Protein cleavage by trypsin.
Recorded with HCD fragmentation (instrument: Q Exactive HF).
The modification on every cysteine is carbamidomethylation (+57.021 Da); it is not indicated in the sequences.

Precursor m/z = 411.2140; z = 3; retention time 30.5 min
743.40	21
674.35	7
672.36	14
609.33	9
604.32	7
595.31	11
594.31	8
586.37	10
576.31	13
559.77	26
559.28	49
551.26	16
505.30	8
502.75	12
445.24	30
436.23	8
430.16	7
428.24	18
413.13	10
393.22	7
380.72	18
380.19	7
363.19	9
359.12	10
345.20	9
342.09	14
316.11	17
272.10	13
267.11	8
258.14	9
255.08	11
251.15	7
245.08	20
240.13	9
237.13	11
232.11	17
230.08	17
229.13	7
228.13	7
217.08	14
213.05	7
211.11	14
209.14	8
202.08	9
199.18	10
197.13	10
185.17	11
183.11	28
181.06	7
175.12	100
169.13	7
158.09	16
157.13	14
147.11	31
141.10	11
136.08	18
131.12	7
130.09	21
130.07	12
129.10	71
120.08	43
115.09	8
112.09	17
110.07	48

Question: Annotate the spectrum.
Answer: 175.12 y1; 576.31 y4; 345.20 y5^2; 380.72 y6^2; 445.24 y7^2; 502.75 y8^2; 559.77 y9^2; 228.13 b2; 158.09 y1-17; 428.24 y3-17; 559.28 y4-17; 672.36 y5-17; 743.40 y6-17; 436.23 y7-18^2; 551.26 y9-17^2; 211.11 b2-17; 316.11 internal DEA; 359.12 internal NDE; 430.16 internal NDEA; 112.09 imm. R-17

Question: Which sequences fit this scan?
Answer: LNDEAIMNRR
Conf.: 0.99